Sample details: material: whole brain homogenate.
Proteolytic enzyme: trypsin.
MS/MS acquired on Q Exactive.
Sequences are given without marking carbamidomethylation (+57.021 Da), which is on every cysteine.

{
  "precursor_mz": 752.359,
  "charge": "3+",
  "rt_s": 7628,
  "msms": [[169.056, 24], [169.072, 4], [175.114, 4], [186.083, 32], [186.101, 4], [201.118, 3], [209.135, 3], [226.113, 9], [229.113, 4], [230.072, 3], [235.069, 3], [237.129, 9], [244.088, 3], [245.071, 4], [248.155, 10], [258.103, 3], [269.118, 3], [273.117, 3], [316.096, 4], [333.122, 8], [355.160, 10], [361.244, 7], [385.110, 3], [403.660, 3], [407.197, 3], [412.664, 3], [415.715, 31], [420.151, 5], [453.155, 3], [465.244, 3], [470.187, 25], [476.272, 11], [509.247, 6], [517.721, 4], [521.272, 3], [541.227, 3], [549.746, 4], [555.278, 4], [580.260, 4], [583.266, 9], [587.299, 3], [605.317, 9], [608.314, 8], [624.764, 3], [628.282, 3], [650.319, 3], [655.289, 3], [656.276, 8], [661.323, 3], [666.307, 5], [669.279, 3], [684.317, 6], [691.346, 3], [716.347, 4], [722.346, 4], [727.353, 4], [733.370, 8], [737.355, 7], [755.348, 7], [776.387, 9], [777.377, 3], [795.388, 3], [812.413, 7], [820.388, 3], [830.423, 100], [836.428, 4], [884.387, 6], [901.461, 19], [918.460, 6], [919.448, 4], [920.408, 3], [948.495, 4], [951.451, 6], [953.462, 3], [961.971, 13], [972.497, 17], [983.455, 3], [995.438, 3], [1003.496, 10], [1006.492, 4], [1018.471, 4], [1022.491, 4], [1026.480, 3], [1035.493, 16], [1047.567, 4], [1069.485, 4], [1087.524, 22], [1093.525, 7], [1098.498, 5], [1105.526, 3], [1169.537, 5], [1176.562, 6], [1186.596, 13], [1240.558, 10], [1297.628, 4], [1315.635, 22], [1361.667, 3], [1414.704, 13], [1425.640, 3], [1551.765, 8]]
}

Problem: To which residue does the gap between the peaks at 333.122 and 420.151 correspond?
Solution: The gap comes to 87.029. The residue that fits is serine (S), residue mass 87.032.

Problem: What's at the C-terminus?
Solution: K (lysine).

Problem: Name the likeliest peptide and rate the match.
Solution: GQM(+15.99)SGQVHVEVDAAPQEDLTK
Conf.: 99%

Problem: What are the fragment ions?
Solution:
273.117	int SGQ
316.096	b_3-NH3
333.122	b_3
355.160	int PQE
361.244	y_3
415.715	y_7 2+
420.151	b_4
465.244	int VHVE
470.187	int PQED
476.272	y_4
587.299	y_5-H2O
605.317	y_5
684.317	int PQEDLT
716.347	y_6-NH3
733.370	y_6
776.387	y_14 2+
812.413	y_7-H2O
830.423	y_7
901.461	y_8
918.460	y_17 2+
953.462	y_18-NH3 2+
961.971	y_18 2+
972.497	y_9
1003.496	y_19-CH4SO 2+
1026.480	y_19-H2O 2+
1035.493	y_19 2+
1087.524	y_10
1186.596	y_11
1297.628	y_12-H2O
1315.635	y_12
1414.704	y_13
1425.640	b_14
1551.765	y_14

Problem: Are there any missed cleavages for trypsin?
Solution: None were missed.